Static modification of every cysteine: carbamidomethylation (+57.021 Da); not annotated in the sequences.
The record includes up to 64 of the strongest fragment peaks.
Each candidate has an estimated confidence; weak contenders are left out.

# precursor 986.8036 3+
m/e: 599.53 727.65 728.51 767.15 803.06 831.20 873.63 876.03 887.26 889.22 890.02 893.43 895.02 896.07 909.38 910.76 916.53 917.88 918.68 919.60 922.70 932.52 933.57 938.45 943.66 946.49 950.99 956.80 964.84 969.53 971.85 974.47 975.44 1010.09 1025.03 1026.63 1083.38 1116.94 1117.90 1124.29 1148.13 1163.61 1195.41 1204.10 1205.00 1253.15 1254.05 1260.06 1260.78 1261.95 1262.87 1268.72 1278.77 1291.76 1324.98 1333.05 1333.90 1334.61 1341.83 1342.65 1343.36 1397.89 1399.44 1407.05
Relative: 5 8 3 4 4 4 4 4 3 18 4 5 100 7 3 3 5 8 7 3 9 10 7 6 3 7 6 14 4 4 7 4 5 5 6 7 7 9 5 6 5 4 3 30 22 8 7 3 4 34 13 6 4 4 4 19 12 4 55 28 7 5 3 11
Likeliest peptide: YICDN[+0.9840]QDTISSKLKECCDKPLLEK (0.55) / YICDNQ[+0.9840]DTISSKLKECCDKPLLEK (0.40)
Organism: Bos taurus | Observed mass: 2957.389 Da
Peak assignments, taking the likeliest candidate: [(727.65, "y6"), (974.47, "y16++"), (1025.03, "y17++"), (1204.10, "y20++"), (1261.95, "y21++"), (1341.83, "y22++"), (895.02, "y22+++"), (1116.94, "b18++"), (1407.05, "b23++"), (728.51, "y6 isotope")]

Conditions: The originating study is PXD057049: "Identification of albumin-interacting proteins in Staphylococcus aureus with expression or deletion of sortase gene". The sample analysed here came from Staphylococcus aureus. Proteins were subjected to digestion with trypsin. MS2 spectra: CID, acquired on LTQ Orbitrap Elite. The fragment scans are low resolution (about ±0.5 m/z).